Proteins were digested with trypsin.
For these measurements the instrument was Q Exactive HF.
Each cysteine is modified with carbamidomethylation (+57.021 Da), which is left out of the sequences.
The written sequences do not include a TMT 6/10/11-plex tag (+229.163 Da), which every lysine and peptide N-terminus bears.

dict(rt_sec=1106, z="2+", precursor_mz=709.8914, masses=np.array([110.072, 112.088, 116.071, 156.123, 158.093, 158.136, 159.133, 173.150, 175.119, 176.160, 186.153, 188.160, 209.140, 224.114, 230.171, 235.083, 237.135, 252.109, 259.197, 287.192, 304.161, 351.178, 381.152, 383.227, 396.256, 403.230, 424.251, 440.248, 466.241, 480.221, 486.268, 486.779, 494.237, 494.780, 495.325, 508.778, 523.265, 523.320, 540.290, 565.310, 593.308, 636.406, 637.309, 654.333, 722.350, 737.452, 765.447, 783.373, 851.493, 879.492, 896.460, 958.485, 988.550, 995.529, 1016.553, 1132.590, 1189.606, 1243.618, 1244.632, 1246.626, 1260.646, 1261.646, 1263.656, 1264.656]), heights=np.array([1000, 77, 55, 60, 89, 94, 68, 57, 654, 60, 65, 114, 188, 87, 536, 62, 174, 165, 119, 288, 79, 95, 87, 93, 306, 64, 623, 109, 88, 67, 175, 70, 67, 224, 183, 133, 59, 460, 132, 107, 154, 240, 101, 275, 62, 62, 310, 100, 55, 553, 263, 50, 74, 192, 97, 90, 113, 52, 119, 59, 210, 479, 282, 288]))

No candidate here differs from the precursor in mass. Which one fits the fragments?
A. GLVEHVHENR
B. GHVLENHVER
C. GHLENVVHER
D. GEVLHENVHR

Selected: B, GHVLENHVER. Totals of matched b and y ions: 6 for A, 19 for B, 9 for C and 6 for D.

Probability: 0.99
Annotated peaks: imm. H (110.072), imm. R-NH3 (112.088), y1-NH3+ (158.093), y1+ (175.119), int(HV-CO) (209.140), int(NH-CO) (224.114), tag ion (230.171), int(HV) (237.135), int(NH) (252.109), a1+ (259.197), b1+ (287.192), y2+ (304.161), int(NHV) (351.178), int(ENH) (381.152), b5++ (383.227), a2+ (396.256), y3+ (403.230), b2+ (424.251), b6++ (440.248), int(ENHV) (480.221), int(LENH) (494.237), a3+ (495.325), b7++ (508.778), y4-NH3+ (523.265), b3+ (523.320), y4+ (540.290), b4+ (636.406), y5-NH3+ (637.309), y5+ (654.333), a5+ (737.452), b5+ (765.447), y6+ (783.373), a6+ (851.493), b6+ (879.492), y7+ (896.460), a7+ (988.550), y8+ (995.529), b7+ (1016.553), y9+ (1132.590)